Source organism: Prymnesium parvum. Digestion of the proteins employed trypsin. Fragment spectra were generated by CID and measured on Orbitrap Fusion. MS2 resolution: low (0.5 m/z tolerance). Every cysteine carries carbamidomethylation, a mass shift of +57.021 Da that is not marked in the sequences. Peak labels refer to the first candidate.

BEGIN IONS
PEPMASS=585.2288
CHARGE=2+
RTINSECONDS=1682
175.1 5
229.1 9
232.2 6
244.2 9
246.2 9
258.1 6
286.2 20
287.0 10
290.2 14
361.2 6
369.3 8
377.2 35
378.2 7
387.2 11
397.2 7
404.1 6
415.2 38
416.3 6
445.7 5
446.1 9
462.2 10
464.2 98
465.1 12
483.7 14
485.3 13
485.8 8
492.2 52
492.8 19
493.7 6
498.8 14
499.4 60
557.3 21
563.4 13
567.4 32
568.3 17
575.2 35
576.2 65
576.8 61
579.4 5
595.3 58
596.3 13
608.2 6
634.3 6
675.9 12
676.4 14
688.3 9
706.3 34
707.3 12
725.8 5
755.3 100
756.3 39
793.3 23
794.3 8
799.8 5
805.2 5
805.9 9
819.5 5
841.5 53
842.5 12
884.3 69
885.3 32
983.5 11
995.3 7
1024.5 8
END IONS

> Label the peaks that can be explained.
y6 755.3; y4 464.2; y7 884.3; prec-H2O++ 576.2; y5 595.3; y8++ 492.2; y6 isotope 756.3; b4 415.2; y3 377.2; b5 575.2; b6 706.3; y7 isotope 885.3; b7 793.3; b5-H2O 557.3; b3 286.2; y2 290.2; y5 isotope 596.3; b6 isotope 707.3; y4 isotope 465.1; y8 983.5; a4 387.2; y4-H2O 446.1; b6-H2O 688.3; y6-H2O++ 369.3; b7 isotope 794.3; b4-H2O 397.2; b9 995.3; b4 isotope 416.3; a3 258.1; y1 175.1

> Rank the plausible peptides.
ADVECMSSDR, probability 99%

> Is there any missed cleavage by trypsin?
Missed cleavages: none.

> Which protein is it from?
Apple domain-containing protein (AB1Y20_009732, A0AB34K2C5), residues 30 to 39.

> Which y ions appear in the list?
y1, y2, y3, y4, y5, y6, y7 and y8.